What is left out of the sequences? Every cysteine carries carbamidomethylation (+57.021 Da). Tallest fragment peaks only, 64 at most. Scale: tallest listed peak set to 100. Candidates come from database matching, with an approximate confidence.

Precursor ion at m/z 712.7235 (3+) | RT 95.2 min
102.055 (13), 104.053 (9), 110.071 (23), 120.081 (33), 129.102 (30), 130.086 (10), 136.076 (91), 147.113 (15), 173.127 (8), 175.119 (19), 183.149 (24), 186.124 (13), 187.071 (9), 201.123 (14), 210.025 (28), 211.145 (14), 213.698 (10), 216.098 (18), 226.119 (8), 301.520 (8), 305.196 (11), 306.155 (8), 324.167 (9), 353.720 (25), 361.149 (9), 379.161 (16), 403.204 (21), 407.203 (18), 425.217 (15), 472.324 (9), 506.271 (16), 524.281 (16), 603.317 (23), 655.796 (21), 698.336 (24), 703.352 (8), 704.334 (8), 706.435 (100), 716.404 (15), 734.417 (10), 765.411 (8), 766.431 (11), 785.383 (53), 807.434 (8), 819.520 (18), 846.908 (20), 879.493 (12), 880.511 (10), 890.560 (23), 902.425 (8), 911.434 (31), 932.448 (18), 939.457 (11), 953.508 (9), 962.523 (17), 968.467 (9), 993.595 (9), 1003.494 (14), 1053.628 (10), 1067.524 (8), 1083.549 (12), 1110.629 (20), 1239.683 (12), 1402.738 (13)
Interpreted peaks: y1 (175.12), y4 (472.32), y5++ (305.20), y6 (706.44), y6++ (353.72), y7 (819.52), y8 (890.56), y9 (1053.63), y10 (1110.63), y11 (1239.68), y12 (1402.74), b3 (324.17), b4 (425.22), b5 (524.28), b7 (734.42), b10 (1083.55), b3-H2O (306.16), b4-H2O (407.20), b5-H2O (506.27), b6-H2O (603.32), b7-H2O (716.40), internal TV-CO (173.13), internal PI-CO (183.15), internal EG (187.07), internal TV (201.12), internal PI (211.15), E immonium (102.06), H immonium (110.07), Y immonium (136.08)
Ranked matches:
* VSHTVPIYEGYALPHAILR (prob. 99%)
PTMs: none; Error: -1.9 ppm; Share of listed intensity explained: 52%; Backbone bonds with an ion: 13 of 18; Neutral mass: 2135.149 Da; Termini: one end was not made by the enzyme; Residues the ladder does not order: V1-H3, P6-I7, A16-L18

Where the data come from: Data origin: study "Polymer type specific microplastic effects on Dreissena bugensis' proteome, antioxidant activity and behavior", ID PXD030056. This one is from Dreissena rostriformis bugensis. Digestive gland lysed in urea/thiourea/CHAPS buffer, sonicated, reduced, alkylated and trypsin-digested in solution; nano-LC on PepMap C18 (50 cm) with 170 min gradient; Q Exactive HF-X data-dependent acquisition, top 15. Recorded for this sample: material: digestive gland. Cleaved with trypsin. Analysis was carried out on Q Exactive HF-X.